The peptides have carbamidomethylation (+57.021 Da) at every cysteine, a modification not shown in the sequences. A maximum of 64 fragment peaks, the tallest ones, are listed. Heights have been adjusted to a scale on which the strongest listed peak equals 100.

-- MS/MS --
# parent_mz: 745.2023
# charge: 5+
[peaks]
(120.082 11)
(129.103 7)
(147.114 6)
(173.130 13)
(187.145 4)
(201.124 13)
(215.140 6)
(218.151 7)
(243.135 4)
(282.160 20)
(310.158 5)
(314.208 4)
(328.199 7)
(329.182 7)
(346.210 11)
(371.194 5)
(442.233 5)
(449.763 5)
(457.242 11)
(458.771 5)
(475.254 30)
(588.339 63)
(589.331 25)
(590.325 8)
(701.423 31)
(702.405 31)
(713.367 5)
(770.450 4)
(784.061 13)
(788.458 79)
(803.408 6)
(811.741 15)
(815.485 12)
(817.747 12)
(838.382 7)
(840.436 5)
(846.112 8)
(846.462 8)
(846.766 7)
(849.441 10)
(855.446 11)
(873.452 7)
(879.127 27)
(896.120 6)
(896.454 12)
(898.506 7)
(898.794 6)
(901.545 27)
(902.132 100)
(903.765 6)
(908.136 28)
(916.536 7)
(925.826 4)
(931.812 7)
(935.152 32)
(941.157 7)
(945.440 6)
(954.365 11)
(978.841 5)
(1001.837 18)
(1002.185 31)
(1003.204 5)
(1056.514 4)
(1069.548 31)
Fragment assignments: 147.114: y1 +K; 218.151: y2 +A; 346.210: y3 +Q; 475.254: y4 +E; 588.339: y5 +L; 701.423: y6 +L; 788.458: y7 +S; 901.545: y8 +L; 702.405: b6; 815.485: b7 +L; 916.536: b8 +T; 458.771: b8++; 849.441: b15++; 1069.548: b18++ +RFH; 713.367: b18+++; 784.061: b20+++ +PD; 817.747: b21+++ +T; 855.446: b22+++ +I; 879.127: b23+++ +A; 908.136: b24+++ +S; 941.157: b25+++ +V; 978.841: b26+++ +L; 129.103: y1-H2O; 201.124: y2-NH3; 328.199: y3-H2O; 329.182: y3-NH3; 457.242: y4-H2O; 770.450: y7-H2O; 898.506: b8-H2O; 449.763: b8-H2O++; 840.436: b15-H2O++; 187.145: internal LT-CO; 215.140: internal LT; 243.135: internal LE; 314.208: internal LSL; 371.194: internal LEQ; 442.233: internal LEQA; 120.082: F immonium
Rank 1: RGDLFLLTLTGEDEHRFHPDTIASVLSLLEQAK [0.99]
Modified residues: none
Theoretical neutral mass: 3720.9475 Da
Residues the ladder does not order: R1-L6, L9-H15, R16-H18, P19-D20

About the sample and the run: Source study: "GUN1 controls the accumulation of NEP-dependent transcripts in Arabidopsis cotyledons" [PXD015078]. The analysed material came from Arabidopsis thaliana. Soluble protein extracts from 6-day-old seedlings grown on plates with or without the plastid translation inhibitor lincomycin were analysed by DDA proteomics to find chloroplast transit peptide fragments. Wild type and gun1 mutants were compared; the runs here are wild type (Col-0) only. Recorded for this sample: strain: Col-0; genotype: wild type; material: seedlings (cotyledons); treatment: none (no lincomycin); time: 6 days after sowing; extract: soluble protein fraction. Proteins were cut into peptides with trypsin. MS instrument: Q Exactive.